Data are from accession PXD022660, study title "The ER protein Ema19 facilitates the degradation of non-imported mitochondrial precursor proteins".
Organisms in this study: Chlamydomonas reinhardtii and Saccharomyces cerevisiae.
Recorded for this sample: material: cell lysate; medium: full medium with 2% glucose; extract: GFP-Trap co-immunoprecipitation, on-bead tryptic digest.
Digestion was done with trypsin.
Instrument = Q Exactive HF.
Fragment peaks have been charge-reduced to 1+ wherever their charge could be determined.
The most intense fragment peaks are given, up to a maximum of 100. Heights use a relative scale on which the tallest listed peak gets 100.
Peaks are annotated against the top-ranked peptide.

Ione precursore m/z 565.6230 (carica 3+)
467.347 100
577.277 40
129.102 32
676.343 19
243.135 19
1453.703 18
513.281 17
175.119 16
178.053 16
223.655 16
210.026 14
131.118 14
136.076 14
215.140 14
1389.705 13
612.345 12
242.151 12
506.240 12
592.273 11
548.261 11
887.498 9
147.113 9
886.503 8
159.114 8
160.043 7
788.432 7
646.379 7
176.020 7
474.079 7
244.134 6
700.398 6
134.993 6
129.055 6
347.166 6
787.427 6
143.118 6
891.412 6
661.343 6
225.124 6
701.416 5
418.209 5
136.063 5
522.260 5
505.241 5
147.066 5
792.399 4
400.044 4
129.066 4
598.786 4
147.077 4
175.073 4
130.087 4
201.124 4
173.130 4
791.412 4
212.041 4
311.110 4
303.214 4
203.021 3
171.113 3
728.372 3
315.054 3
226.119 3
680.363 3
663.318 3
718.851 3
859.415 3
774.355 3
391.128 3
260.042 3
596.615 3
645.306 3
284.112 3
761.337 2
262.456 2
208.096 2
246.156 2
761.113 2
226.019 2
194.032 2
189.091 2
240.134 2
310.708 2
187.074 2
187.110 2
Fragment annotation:
m/z 136.076: imm Y
m/z 175.119: y1
m/z 225.124: b2-NH3
m/z 242.151: b2
m/z 506.240: y4
m/z 513.281: y5-CH4SO
m/z 577.277: y5
m/z 598.786: y10 2+
m/z 612.345: y6-CH4SO
m/z 663.318: y11 2+
m/z 676.343: y6
m/z 718.851: y12-NH3 2+
m/z 787.427: y7-NH3
m/z 891.412: b7
m/z 1389.705: y12-CH4SO
m/z 1453.703: y12
What it could be: {"LQKEYNDKVASM[Oxidation]PR": "98%"}
PTMs: oxidation on M12
Chemical formula: C72H119N21O24S
Mass error: +0.8 ppm
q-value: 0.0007
From protein: Threonine--tRNA ligase, cytoplasmic (THS1, P04801)
Residues: 59-72